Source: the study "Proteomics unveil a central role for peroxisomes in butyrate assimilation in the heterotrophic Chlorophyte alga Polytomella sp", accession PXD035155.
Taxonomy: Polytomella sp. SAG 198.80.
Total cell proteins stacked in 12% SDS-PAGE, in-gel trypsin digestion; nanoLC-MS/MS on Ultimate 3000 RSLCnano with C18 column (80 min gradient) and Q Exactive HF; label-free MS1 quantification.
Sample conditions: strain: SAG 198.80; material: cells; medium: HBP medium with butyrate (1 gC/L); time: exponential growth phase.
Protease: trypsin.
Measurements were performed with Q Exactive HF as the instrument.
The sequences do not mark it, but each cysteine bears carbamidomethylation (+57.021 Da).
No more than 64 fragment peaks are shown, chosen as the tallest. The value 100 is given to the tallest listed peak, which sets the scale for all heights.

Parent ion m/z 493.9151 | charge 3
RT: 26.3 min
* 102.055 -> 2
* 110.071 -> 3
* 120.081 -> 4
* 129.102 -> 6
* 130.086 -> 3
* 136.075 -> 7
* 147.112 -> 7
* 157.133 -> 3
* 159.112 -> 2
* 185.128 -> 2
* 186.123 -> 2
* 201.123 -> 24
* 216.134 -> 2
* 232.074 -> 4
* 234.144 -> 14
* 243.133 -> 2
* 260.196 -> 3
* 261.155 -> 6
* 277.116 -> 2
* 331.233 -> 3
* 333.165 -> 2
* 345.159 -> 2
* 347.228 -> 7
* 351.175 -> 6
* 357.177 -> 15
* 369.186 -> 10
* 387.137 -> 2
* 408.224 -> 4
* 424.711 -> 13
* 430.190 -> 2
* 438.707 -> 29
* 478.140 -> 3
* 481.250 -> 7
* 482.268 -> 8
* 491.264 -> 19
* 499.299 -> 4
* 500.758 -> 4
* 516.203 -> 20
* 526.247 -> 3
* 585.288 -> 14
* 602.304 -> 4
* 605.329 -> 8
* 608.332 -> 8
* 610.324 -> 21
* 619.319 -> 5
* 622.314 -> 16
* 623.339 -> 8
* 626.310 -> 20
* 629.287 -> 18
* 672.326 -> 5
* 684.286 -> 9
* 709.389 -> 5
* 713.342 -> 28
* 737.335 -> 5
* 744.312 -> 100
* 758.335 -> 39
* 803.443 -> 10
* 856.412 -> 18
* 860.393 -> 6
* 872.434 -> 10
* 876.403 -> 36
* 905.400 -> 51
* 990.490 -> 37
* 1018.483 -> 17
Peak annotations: 147.112 [y(1) +K], 234.144 [y(2) +S], 347.228 [y(3) +I], 623.339 [y(5) +EF], 626.310 [y(10)^2], 629.287 [b(5)], 744.312 [b(6) +D], 129.102 [y(1)-18], 130.086 [y(1)-17], 216.134 [y(2)-18], 605.329 [y(5)-18], 201.123 [a(2)], 516.203 [int(ERDD)], 102.055 [immonium E], 120.081 [immonium F]
Interpretation: DIERDDIEFISK
Certainty: 0.99
Other candidates: none found
Precursor mass error: -1.2 ppm
Share of listed intensity explained: 32%
Bond coverage: 7 of 11
Protein: T-complex protein 1 subunit delta (PPAR00522_LOCUS16894, A0A7S0VJK2)
Precursor neutral mass: 1478.723 Da
Order taken from the database: D1-I2, E3-D5, E8-F9
Another precursor seems to contribute: RPDIQYTISFGGK [z=3] - 261.155 [y(3)], 369.186 [b(3)], 408.224 [y(4)], 482.268 [b(4)], 610.324 [b(5)], 709.389 [y(7)]